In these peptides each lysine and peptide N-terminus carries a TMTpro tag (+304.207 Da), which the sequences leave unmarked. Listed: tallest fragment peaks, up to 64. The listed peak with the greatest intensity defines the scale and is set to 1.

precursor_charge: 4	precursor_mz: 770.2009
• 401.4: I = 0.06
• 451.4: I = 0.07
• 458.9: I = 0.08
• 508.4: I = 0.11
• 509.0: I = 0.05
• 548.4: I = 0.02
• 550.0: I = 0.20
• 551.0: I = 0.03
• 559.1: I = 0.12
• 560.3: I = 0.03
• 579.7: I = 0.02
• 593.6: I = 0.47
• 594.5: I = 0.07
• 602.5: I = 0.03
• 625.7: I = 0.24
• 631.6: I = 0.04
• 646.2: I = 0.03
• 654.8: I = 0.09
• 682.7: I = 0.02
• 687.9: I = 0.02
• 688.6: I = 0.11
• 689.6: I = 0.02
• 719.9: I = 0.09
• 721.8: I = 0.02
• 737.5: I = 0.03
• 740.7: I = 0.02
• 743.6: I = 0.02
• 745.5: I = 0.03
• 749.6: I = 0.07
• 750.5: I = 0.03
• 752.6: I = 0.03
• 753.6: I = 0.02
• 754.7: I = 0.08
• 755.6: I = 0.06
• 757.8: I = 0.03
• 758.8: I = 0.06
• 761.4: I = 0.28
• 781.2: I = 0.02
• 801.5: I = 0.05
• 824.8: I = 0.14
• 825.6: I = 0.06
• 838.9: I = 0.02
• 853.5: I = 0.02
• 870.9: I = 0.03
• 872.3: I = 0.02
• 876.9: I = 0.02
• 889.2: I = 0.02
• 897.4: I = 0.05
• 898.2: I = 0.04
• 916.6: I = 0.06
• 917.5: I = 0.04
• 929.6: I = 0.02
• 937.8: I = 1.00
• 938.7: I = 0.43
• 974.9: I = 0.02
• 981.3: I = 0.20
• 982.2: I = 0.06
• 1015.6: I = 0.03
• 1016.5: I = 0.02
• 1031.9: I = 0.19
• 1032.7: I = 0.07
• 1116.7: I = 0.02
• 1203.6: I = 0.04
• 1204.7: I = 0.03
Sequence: IAAAGLDVTSPEPLPTN(deam)HPLLTLK
Match confidence: 75%
Runners-up: IAAAGLDVTSPEPLPTNHPLLTLK selected as M+1 (confidence 10%)
The extra dalton could be deamidation or an isotope peak.
Protein: Glyoxylate reductase/hydroxypyruvate reductase (GRHPR, Q9UBQ7) | Position in protein: 263-286
What each peak is (top candidate):
• 401.4: I = 0.06 ?
• 451.4: I = 0.07 y1
• 458.9: I = 0.08 ?
• 508.4: I = 0.11 b8++
• 509.0: I = 0.05 ?
• 548.4: I = 0.02 ?
• 550.0: I = 0.20 ?
• 551.0: I = 0.03 ?
• 559.1: I = 0.12 b9++
• 560.3: I = 0.03 ?
• 579.7: I = 0.02 ?
• 593.6: I = 0.47 y13+++
• 594.5: I = 0.07 ?
• 602.5: I = 0.03 ?
• 625.7: I = 0.24 y14+++
• 631.6: I = 0.04 b4
• 646.2: I = 0.03 ?
• 654.8: I = 0.09 y15+++
• 682.7: I = 0.02 ?
• 687.9: I = 0.02 ?
• 688.6: I = 0.11 b5 or y16+++
• 689.6: I = 0.02 ?
• 719.9: I = 0.09 y10++
• 721.8: I = 0.02 ?
• 737.5: I = 0.03 ?
• 740.7: I = 0.02 ?
• 743.6: I = 0.02 ?
• 745.5: I = 0.03 ?
• 749.6: I = 0.07 ?
• 750.5: I = 0.03 ?
• 752.6: I = 0.03 ?
• 753.6: I = 0.02 ?
• 754.7: I = 0.08 ?
• 755.6: I = 0.06 ?
• 757.8: I = 0.03 ?
• 758.8: I = 0.06 ?
• 761.4: I = 0.28 y4-NH3
• 781.2: I = 0.02 ?
• 801.5: I = 0.05 b6
• 824.8: I = 0.14 y12++
• 825.6: I = 0.06 ?
• 838.9: I = 0.02 ?
• 853.5: I = 0.02 ?
• 870.9: I = 0.03 ?
• 872.3: I = 0.02 ?
• 876.9: I = 0.02 ?
• 889.2: I = 0.02 ?
• 897.4: I = 0.05 ?
• 898.2: I = 0.04 ?
• 916.6: I = 0.06 b7
• 917.5: I = 0.04 b7 M+1
• 929.6: I = 0.02 ?
• 937.8: I = 1.00 y14++
• 938.7: I = 0.43 ?
• 974.9: I = 0.02 ?
• 981.3: I = 0.20 y15++
• 982.2: I = 0.06 ?
• 1015.6: I = 0.03 b8
• 1016.5: I = 0.02 ?
• 1031.9: I = 0.19 y16++
• 1032.7: I = 0.07 ?
• 1116.7: I = 0.02 b9
• 1203.6: I = 0.04 b10
• 1204.7: I = 0.03 b10 M+1

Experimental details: Organism(s): Homo sapiens. Proteins were digested with trypsin. The spectra come from Orbitrap Fusion Lumos, and fragmentation was by CID. Fragment tolerance: 0.5 m/z.